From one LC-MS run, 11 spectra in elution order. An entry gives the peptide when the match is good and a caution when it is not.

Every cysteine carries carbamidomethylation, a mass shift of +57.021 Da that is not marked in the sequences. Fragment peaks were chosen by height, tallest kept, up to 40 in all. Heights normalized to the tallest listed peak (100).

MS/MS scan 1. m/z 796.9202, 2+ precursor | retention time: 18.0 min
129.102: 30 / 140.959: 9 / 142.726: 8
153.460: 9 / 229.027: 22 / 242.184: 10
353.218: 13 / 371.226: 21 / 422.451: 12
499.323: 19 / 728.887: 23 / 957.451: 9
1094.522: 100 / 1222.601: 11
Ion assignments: 1094.522 = y9 | 371.226 = b3 | 499.323 = b4 | 353.218 = b3-H2O | 1222.601 = y10 | 242.184 = int LK
Ranked matches:
- KELKPEQETTPRH (0.60)

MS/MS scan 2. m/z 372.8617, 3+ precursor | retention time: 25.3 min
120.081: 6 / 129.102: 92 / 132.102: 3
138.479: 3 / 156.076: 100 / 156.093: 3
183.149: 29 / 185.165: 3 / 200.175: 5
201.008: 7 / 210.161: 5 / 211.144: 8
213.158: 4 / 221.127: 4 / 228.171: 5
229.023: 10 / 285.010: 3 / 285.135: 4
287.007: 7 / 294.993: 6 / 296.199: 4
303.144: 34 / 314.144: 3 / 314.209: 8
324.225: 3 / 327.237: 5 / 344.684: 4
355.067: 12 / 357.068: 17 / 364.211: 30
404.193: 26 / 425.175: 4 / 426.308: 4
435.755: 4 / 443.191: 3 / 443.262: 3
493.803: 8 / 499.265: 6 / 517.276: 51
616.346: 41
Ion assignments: 211.144 = b2-NH3 | 327.237 = b3 | 200.175 = a2 | 210.161 = b2-H2O | 228.171 = b2 | 425.175 = y4-H2O | 426.308 = b4 | 443.191 = y4 | 314.144 = y3
Ranked matches:
- KVVVTM(ox)EHSA (0.90)
Molecular formula: C47H81N13O16S; Precursor mass error: -1.1 ppm

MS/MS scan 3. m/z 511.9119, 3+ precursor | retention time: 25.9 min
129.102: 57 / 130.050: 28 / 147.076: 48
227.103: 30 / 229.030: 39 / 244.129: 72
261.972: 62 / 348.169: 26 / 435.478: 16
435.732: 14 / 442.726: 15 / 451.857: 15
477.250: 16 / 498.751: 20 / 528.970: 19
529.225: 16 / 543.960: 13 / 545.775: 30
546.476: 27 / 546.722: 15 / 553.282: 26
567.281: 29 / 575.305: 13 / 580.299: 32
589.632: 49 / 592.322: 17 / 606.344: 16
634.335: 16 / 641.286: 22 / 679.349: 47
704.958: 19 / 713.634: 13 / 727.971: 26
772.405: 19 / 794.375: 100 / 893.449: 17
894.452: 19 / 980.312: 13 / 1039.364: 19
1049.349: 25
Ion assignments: 794.375 = y8 | 679.349 = y7 | 545.775 = y11-H2O²⁺ | 641.286 = b5 | 894.452 = y9 13C | 893.449 = y9 | 592.322 = y6 | 575.305 = y6-NH3
Ranked matches:
- KHCSQVDSVRGFGG (0.90)
Molecular formula: C63H100N22O21S; Precursor mass error: -1.0 ppm

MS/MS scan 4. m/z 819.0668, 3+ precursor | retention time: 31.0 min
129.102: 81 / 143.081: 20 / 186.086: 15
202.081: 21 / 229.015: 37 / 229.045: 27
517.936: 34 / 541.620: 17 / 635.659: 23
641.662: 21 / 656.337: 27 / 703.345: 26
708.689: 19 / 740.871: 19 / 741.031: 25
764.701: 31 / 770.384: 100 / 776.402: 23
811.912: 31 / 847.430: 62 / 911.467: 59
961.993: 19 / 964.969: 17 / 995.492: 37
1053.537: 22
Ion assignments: 770.384 = b10 | 847.430 = b21²⁺ | 911.467 = b22²⁺ | 995.492 = b13 | 811.912 = b20²⁺ | 656.337 = b8 | 776.402 = b19²⁺ | 1053.537 = b25-H2O²⁺ | 202.081 = int NS | 143.081 = int AA | 740.871 = b18²⁺ | 961.993 = b23²⁺ | 186.086 = int NA
Ranked matches:
- KEAGGGGVGGPGAKSAAQAAAQTNSNAAG (0.90)
Molecular formula: C98H163N35O39; Precursor mass error: -2.5 ppm

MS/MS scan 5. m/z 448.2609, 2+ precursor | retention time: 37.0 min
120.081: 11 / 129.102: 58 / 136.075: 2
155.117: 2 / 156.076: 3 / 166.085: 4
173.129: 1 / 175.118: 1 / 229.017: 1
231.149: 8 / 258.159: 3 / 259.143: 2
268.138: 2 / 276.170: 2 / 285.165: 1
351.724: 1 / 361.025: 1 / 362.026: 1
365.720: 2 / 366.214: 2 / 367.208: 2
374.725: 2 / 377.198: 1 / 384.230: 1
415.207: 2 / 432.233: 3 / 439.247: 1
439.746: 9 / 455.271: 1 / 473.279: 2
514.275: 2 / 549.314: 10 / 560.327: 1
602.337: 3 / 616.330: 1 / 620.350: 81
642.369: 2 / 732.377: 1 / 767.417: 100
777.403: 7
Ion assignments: 767.417 = y7 | 620.350 = y6 | 120.081 = F immonium | 549.314 = y5 | 439.746 = p-NH3²⁺ | 166.085 = y1 | 258.159 = b2-H2O | 432.233 = int FAGR | 276.170 = b2 | 259.143 = b2-NH3 | 365.720 = b7²⁺ | 642.369 = b6-NH3 | 285.165 = int AGR | 560.327 = b5
Ranked matches:
- KFAGRVAF (0.99)
Molecular formula: C43H66N12O9; Precursor mass error: -0.4 ppm

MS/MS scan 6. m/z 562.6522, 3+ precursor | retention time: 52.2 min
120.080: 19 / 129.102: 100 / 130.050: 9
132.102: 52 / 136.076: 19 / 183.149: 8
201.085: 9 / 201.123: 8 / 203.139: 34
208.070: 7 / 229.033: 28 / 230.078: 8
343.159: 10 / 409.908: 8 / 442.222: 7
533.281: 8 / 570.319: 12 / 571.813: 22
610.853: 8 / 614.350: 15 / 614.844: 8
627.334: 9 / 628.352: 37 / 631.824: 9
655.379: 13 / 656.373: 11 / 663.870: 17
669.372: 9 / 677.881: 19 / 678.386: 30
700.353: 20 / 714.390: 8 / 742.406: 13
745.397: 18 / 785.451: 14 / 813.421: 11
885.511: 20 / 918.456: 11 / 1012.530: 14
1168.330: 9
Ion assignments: 132.102 = y1 | 628.352 = b11²⁺ | 203.139 = y2 | 678.386 = b12²⁺ 13C | 571.813 = b10²⁺ | 677.881 = b12²⁺ | 785.451 = b7 | 742.406 = b13²⁺ | 343.159 = int NDL | 669.372 = b12-NH3²⁺
Ranked matches:
- KSKQEALKNDLVEAL (0.90)
Molecular formula: C73H128N20O25; Precursor mass error: -0.7 ppm

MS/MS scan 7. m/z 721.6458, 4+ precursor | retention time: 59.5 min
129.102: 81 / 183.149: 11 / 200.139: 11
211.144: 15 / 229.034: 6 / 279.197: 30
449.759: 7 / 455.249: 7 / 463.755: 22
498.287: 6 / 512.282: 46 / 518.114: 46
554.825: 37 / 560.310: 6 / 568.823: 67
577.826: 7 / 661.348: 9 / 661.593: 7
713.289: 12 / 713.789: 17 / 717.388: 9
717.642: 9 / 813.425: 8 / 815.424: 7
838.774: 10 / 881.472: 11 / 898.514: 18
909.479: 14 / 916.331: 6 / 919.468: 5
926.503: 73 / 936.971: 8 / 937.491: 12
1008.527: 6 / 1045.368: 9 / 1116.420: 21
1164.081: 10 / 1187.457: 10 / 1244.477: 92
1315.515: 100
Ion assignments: 279.197 = y4²⁺ | 881.472 = y23³⁺ | 838.774 = y22³⁺ | 1164.081 = b21²⁺ | 717.388 = p-NH3⁴⁺ | 717.642 = p-NH3⁴⁺ 13C | 661.348 = y23⁴⁺ | 936.971 = y16²⁺ | 661.593 = y23⁴⁺ 13C
Ranked matches:
- KLKAIEQSIEQEEGLNRSSADLRIR (0.60)
- KVEKKRETSMDSRLQRIHAEIKNS (0.05)
The evidence is split between these peptides.

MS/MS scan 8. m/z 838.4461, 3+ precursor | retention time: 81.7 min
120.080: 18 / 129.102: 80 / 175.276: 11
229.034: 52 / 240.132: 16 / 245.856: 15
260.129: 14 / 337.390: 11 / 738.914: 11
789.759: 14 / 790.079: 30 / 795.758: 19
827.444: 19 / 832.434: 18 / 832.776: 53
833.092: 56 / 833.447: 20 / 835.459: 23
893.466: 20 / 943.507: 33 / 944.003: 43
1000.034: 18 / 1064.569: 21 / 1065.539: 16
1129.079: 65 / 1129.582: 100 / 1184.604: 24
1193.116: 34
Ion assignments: 1129.582 = y19²⁺ 13C | 1129.079 = y19²⁺ | 832.776 = p-NH3³⁺ | 944.003 = y16²⁺ 13C | 1193.116 = y20²⁺ | 943.507 = y16²⁺ | 1184.604 = y20-NH3²⁺ | 835.459 = y14²⁺ | 1064.569 = y18²⁺ | 832.434 = p-H2O³⁺ | 1000.034 = y17²⁺ | 120.080 = b2-H2O²⁺ | 240.132 = b2-NH3
Ranked matches:
- KQEELTDEEKEIINRVIARAE (0.90)
Molecular formula: C106H181N31O39; Precursor mass error: +1.3 ppm

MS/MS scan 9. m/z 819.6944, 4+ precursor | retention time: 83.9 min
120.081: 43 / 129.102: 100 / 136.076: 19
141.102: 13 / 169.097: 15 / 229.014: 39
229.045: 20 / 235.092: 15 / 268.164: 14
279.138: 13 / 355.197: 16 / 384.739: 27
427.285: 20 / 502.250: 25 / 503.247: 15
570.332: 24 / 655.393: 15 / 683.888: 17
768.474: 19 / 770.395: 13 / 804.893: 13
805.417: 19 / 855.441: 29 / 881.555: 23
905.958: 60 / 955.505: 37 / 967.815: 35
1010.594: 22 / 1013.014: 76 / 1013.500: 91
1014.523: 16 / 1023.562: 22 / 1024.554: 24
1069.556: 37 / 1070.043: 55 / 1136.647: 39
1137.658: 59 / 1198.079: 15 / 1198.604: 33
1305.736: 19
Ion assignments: 1013.014 = y17²⁺ | 905.958 = y15²⁺ | 955.505 = y16²⁺ | 1069.556 = y18²⁺ | 855.441 = y14²⁺ | 384.739 = b6²⁺ | 881.555 = b7 | 1010.594 = b8 | 136.076 = Y immonium | 768.474 = b6 | 683.888 = b11²⁺ | 1198.079 = y20²⁺ | 655.393 = b5
Ranked matches:
- KRIQEIIEQLDVTTSEYEKEKLNERLA (0.90)
Molecular formula: C142H239N39O49; Precursor mass error: +2.3 ppm

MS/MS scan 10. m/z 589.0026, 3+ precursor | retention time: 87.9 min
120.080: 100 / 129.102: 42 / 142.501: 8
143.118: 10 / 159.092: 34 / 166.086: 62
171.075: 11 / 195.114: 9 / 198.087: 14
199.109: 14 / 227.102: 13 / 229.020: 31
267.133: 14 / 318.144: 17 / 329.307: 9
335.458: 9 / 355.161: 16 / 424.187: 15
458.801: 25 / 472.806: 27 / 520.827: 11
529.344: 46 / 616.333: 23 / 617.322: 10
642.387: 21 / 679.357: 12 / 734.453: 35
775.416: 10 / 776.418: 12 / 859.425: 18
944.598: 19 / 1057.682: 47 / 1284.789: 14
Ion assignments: 120.080 = F immonium | 166.086 = y1 | 1057.682 = b9 | 529.344 = b9²⁺ | 734.453 = b6 | 472.806 = b8²⁺ | 642.387 = b11²⁺ | 944.598 = b8 | 355.161 = int PEQ | 267.133 = y2 | 199.109 = int PE-CO | 227.102 = int PE | 520.827 = b9-NH3²⁺
Ranked matches:
- KLELLHPIIPEQSTF (0.90)
Molecular formula: C83H133N19O23; Precursor mass error: +2.1 ppm

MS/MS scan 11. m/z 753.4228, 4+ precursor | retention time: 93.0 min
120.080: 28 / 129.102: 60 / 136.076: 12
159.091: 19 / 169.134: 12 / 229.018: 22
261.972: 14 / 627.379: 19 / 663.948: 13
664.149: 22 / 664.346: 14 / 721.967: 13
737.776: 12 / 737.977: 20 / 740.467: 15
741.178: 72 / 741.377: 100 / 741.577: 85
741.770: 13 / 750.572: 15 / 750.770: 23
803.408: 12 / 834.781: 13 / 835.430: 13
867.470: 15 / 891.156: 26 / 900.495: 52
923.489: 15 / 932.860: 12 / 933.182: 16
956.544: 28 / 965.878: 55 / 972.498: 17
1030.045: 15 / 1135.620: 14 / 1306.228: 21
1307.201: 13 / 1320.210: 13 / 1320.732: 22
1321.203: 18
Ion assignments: 129.102 = b2²⁺ | 965.878 = b27³⁺ | 900.495 = b25³⁺ | 120.080 = F immonium | 159.091 = W immonium | 627.379 = b6 | 740.467 = b7 | 1030.045 = y19²⁺ | 867.470 = b24³⁺ | 932.860 = b26³⁺
Ranked matches:
- KKGDVVIVLTGWRPGSGFTNTMRVVPVP (0.90)
Molecular formula: C137H224N38O36S; Precursor mass error: +1.2 ppm

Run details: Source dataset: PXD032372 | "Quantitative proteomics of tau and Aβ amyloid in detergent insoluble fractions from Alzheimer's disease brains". This one is from Homo sapiens. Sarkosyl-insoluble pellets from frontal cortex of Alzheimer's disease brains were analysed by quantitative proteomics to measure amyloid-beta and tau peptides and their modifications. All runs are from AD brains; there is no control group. Enzyme: Lys-N. Which instrument and fragmentation? Orbitrap Eclipse and HCD.